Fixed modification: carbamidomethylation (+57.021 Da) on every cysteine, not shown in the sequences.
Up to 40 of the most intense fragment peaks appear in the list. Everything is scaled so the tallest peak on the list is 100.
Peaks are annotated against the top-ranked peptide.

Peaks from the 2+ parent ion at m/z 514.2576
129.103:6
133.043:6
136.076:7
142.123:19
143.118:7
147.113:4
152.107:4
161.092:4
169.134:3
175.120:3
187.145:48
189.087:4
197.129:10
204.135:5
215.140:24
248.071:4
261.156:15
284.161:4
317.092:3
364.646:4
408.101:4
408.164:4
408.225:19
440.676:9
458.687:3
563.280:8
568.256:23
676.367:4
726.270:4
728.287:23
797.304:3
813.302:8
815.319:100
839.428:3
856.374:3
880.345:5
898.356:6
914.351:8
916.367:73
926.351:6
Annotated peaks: 175.120 is y1, 563.280 is y5, 676.367 is y6, 839.428 is y7, 189.087 is b2, 161.092 is a2, 136.076 is imm Y
Ranking:
* STYLASTER - moderate, 65%
Precursor neutral mass: 1026.501 Da

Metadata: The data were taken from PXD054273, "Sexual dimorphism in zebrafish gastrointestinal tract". This sample is of Danio rerio origin. Conditions of this sample: material: gastrointestinal tract. Digestion: trypsin. The fragmentation method was HCD, and the measurements were made on Q Exactive HF.